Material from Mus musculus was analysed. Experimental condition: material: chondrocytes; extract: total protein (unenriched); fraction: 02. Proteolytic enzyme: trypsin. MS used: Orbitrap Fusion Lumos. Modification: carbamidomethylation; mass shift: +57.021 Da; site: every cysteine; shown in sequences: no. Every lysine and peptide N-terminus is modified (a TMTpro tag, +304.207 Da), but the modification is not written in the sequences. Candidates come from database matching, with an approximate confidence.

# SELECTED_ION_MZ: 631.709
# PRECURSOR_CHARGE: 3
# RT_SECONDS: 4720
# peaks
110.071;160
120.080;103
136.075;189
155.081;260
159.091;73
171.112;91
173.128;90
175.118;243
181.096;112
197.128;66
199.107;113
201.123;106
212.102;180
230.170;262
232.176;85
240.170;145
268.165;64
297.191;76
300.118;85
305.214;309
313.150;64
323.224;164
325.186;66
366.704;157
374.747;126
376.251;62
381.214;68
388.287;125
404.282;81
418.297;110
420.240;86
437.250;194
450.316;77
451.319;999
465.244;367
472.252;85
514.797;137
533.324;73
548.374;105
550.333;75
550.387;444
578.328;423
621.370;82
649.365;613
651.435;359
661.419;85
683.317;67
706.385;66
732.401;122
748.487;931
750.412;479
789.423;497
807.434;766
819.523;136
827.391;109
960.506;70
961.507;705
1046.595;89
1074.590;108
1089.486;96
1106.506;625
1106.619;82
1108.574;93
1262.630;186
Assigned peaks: 451.319 is y1 +K | 550.387 is y2 +V | 651.435 is y3 +T | 748.487 is y4 +P | 374.747 is y4++ | 819.523 is y5 +A | 465.244 is b1 +C | 578.328 is b2 +L | 649.365 is b3 +A | 750.412 is b4 +T | 807.434 is b5 +G | 961.507 is b7 +PG | 1074.590 is b8 +I | 732.401 is b4-H2O | 789.423 is b5-H2O | 437.250 is a1 | 550.333 is a2 | 621.370 is a3 | 1046.595 is a8 | 155.081 is internal-GP | 171.112 is internal-GI | 173.128 is internal-TV-CO | 181.096 is internal-PT-H2O | 199.107 is internal-PT | 201.123 is internal-TV | 212.102 is internal-GPG | 268.165 is internal-PGI | 313.150 is internal-TGPG | 325.186 is internal-GPGI | 305.214 is cleaved tag
Suggested sequence: CLATGPGIAPTVK
ID confidence: near certain
Molecular formula: C72[13C]14H147N17[15N]4O23S
Calculated monoisotopic mass: 1892.1050 Da
Matched intensity: 68%
Backbone bonds with an ion: 11 of 12
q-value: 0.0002
Observed mass: 1892.105 Da